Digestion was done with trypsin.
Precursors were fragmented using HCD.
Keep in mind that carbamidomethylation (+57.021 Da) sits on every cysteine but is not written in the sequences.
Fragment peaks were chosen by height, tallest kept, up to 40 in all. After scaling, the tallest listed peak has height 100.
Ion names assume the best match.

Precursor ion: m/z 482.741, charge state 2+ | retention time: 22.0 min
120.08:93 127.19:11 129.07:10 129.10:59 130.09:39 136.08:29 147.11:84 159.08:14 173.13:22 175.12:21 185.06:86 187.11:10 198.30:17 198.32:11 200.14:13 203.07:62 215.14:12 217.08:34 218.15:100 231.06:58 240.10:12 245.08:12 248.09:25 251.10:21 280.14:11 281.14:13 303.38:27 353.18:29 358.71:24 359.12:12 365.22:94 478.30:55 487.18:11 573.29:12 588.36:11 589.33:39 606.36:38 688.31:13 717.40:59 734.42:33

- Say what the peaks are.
  147.11 [y1], 218.15 [y2], 365.22 [y3], 478.30 [y4], 606.36 [y5], 734.42 [y6], 231.06 [b2], 359.12 [b3], 487.18 [b4], 129.10 [y1-H2O], 130.09 [y1-NH3], 200.14 [y2-H2O], 589.33 [y5-NH3], 717.40 [y6-NH3], 203.07 [a2], 120.08 [Imm-F]

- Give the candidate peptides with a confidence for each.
  DDQQLFAK
Est. probability: 0.99

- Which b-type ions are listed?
  b2, b3 and b4.